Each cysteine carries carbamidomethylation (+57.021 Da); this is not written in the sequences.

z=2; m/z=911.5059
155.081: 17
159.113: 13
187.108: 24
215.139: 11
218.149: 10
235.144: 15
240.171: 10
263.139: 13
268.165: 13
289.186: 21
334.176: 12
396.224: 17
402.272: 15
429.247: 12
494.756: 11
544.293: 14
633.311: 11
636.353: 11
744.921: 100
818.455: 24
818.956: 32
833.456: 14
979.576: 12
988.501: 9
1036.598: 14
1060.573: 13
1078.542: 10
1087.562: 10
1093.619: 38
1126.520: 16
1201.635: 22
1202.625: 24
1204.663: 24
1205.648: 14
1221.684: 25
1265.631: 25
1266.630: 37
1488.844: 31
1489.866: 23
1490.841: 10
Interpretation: SVFPGIQGGPLMHVIAAK
Match confidence: confident
Calculated monoisotopic mass: 1820.9971 Da
Cleavages seen: 9 of 17
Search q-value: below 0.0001
Precursor neutral mass: 1820.997 Da
Stretches of unproven order: S1-V2, P4-I6, P10-V14, A17-K18
Fragment ions: y(2) +AK (218.149), y(3) +A (289.186), y(4) +I (402.272), y(9) (979.576), y(10) +G (1036.598), y(11) +G (1093.619), y(12) +Q (1221.684), y(15) +PGI (1488.844), y(15)++ (744.921), y(16)++ +F (818.455), b(2) +SV (187.108), b(3) +F (334.176), a(2) (159.113), PG internal (155.081), PGI internal (268.165), PGIQ internal (396.224), y(16)++ isotope (818.956)

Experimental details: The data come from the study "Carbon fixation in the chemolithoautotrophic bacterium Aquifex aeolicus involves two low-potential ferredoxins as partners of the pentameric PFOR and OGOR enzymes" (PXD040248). Species of origin: Aquifex aeolicus. Conditions of this sample: strain: VF5; material: cells; medium: SME mineral medium with thiosulfate under H2/CO2; time: late exponential phase; extract: total protein extract (5% SDS), S-Trap digestion. Proteins were subjected to digestion with trypsin. Note that the data were acquired on Q Exactive with HCD fragmentation.